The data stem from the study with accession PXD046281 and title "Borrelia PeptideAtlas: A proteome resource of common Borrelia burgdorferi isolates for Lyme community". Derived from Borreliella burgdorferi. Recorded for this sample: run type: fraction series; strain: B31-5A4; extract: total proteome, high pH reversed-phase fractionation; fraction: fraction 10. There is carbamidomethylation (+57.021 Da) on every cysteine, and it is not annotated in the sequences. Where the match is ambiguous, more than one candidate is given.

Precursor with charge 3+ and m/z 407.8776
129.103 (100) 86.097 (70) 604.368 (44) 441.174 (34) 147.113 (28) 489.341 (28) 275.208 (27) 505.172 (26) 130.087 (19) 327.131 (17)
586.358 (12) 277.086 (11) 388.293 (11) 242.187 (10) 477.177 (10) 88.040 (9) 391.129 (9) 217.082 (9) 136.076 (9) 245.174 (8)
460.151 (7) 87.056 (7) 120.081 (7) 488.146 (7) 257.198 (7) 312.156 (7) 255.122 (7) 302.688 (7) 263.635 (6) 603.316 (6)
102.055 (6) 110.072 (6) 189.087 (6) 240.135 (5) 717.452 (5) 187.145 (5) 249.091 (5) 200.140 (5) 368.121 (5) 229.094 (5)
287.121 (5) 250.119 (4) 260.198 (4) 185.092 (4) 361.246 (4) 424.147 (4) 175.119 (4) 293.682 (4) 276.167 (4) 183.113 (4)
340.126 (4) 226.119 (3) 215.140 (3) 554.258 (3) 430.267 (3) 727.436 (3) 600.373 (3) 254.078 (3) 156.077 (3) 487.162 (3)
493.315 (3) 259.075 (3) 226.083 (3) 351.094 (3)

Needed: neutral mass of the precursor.
1220.611 Da, from (m/z − 1.00728) × 3.

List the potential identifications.
M[Oxidation]ENNIDTLKK
Match confidence: 0.99

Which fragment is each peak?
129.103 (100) [y1-H2O] 86.097 (70) [Imm-L/I] 604.368 (44) [y5] 441.174 (34) [b4-CH4SO] 147.113 (28) [y1] 489.341 (28) [y4] 275.208 (27) [y2] 505.172 (26) [b4] 130.087 (19) [y1-NH3] 327.131 (17) [b3-CH4SO]
586.358 (12) [y5-H2O] 277.086 (11) [b2] 388.293 (11) [y3] 242.187 (10) [int LK] 477.177 (10) [a4] 88.040 (9) [Imm-D] 391.129 (9) [b3] 217.082 (9) [int DT] 136.076 (9) [none] 245.174 (8) [y4^2]
460.151 (7) [none] 87.056 (7) [Imm-N] 120.081 (7) [none] 488.146 (7) [b4-NH3] 257.198 (7) [y2-H2O] 312.156 (7) [none] 255.122 (7) [none] 302.688 (7) [y5^2] 263.635 (6) [none] 603.316 (6) [none]
102.055 (6) [Imm-E] 110.072 (6) [none] 189.087 (6) [int DT-CO] 240.135 (5) [none] 717.452 (5) [y6] 187.145 (5) [int TL-CO] 249.091 (5) [a2] 200.140 (5) [none] 368.121 (5) [none] 229.094 (5) [int NN]
287.121 (5) [none] 250.119 (4) [none] 260.198 (4) [none] 185.092 (4) [none] 361.246 (4) [none] 424.147 (4) [none] 175.119 (4) [none] 293.682 (4) [y5-H2O^2] 276.167 (4) [none] 183.113 (4) [none]
340.126 (4) [none] 226.119 (3) [none] 215.140 (3) [int TL] 554.258 (3) [b5-CH4SO] 430.267 (3) [none] 727.436 (3) [none] 600.373 (3) [none] 254.078 (3) [none] 156.077 (3) [none] 487.162 (3) [b4-H2O]
493.315 (3) [none] 259.075 (3) [b2-H2O] 226.083 (3) [none] 351.094 (3) [none]

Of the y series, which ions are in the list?
y1, y2, y3, y4, y5 and y6.

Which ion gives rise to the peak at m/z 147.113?
Peak m/z 147.113 -> y1: the last residue (K), charge 1+.

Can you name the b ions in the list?
b2, b3 and b4.

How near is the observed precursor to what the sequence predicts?
Using the theoretical m/z of 407.8763, one obtains an error of +3.2 ppm.